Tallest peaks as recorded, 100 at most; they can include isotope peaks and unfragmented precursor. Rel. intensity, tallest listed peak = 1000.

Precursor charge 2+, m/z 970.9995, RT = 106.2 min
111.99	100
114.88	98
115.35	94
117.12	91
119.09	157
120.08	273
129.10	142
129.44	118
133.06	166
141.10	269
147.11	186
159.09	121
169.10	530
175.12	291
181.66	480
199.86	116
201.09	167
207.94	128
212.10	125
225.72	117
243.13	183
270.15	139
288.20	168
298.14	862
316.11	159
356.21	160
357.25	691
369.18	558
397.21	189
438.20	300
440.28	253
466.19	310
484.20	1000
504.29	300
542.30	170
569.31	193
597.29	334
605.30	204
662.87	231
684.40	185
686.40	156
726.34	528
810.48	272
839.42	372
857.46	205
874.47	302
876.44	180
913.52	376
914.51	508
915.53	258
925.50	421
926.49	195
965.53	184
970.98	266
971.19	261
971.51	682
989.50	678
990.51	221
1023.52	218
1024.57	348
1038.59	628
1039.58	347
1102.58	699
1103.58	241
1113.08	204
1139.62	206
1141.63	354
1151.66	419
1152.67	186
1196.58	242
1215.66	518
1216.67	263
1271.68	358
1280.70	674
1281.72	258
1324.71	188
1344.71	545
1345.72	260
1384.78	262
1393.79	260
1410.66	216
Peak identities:
147.11,y1 +K
357.25,y3 +PL
504.29,y4 +M(+15.99)
874.47,y7 +ELQ
989.50,y8 +D
1102.58,y9 +L
1215.66,y10 +L
1344.71,y11 +E
169.10,b2 +PA
298.14,b3 +E
369.18,b4 +A
484.20,b5 +D
597.29,b6 +L
726.34,b7 +E
839.42,b8 +L
1196.58,b11 +LDE
129.10,y1-H2O
810.48,y7-CH4SO
925.50,y8-CH4SO
1038.59,y9-CH4SO
1151.66,y10-CH4SO
1280.70,y11-CH4SO
1393.79,y12-CH4SO
466.19,b5-H2O
141.10,a2
270.15,a3
201.09,internal AE
243.13,internal LE
316.11,internal EAD
990.51,y8 M+1
1103.58,y9 M+1
1152.67,y10-CH4SO M+1
1216.67,y10 M+1
1345.72,y11 M+1
First choice: PAEADLELLDELQM(+15.99)PLK (prob. 0.99)
Calculated mass: 1939.9812 Da | Precursor mass error: +1.6 ppm | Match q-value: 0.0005 | Organism: Mycobacterium tuberculosis | Order taken from the database: P1-A2, L12-Q13, P15-L16

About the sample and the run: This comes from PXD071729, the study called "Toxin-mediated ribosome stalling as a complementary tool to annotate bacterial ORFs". The sample is from Mycobacterium tuberculosis H37Rv. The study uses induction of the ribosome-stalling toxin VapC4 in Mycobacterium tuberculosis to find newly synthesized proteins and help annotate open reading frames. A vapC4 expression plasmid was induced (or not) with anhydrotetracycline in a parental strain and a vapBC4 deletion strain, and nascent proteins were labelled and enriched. The enzyme used for digestion was trypsin. The instrument was Orbitrap Eclipse.